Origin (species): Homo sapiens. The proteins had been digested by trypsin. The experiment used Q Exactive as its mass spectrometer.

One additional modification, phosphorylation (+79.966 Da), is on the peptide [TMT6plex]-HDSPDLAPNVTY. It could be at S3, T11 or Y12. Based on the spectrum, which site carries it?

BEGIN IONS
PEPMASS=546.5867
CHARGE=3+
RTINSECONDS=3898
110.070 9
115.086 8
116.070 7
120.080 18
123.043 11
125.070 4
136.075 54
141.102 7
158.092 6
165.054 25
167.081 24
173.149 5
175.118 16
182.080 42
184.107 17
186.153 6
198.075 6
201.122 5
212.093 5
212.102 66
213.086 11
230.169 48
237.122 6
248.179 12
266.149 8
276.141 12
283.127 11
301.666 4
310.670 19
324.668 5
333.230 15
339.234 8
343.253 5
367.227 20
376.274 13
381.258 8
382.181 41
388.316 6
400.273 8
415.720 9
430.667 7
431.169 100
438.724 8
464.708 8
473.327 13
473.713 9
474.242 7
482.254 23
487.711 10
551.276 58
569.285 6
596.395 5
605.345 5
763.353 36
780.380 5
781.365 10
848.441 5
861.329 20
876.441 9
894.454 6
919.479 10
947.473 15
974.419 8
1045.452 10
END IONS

S3 fits y2 at 283.127, b5++ at 431.169 and b5 at 861.329; the alternative, T11, fails to. With the modification on S3 there is a fit to y1 at 182.080, b5++ at 431.169 and b5 at 861.329; with it on Y12 there is not. Site: S3. Peptide: [TMT6plex]-HDS[Phospho]PDLAPNVTY.

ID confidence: almost certain
Fragment annotation: 182.08 = y1; 283.13 = y2; 367.23 = b1; 482.25 = b2; 861.33 = b5; 431.17 = b5++; 974.42 = b6; 487.71 = b6++; 1045.45 = b7; 551.28 = b3-H3PO4; 276.14 = b3-H3PO4++; 324.67 = b4-H3PO4++; 763.35 = b5-H3PO4; 382.18 = b5-H3PO4++; 876.44 = b6-H3PO4; 438.72 = b6-H3PO4++; 947.47 = b7-H3PO4; 474.24 = b7-H3PO4++; 339.23 = a1; 184.11 = PN-CO internal; 201.12 = VT internal; 212.10 = PN internal; 213.09 = PD internal; 110.07 = Imm-H; 136.08 = Imm-Y; 230.17 = whole tag